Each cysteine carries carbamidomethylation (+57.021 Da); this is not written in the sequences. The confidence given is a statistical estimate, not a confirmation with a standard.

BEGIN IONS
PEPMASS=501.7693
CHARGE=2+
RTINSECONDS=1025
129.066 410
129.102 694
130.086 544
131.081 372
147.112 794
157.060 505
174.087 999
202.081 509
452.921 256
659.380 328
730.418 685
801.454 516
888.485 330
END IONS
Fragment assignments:
147.112	y1+
659.380	y5+
730.418	y6+
801.454	y7+
888.485	y8+
202.081	b2+
129.102	y1-H2O+
130.086	y1-NH3+
174.087	a2+
Leading candidate: NSAANRELK, probability 99%
Calculated monoisotopic mass: 1001.5254 Da
Precursor error: -1.4 ppm
Explained intensity: 78%
Protein's organism: Equus caballus
Precursor neutral mass: 1001.524 Da

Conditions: The sample was obtained from Equus caballus. Sample details: material: synovial fluid; extract: ProteoMiner depleted. Proteolytic enzyme: trypsin. Run on Q Exactive.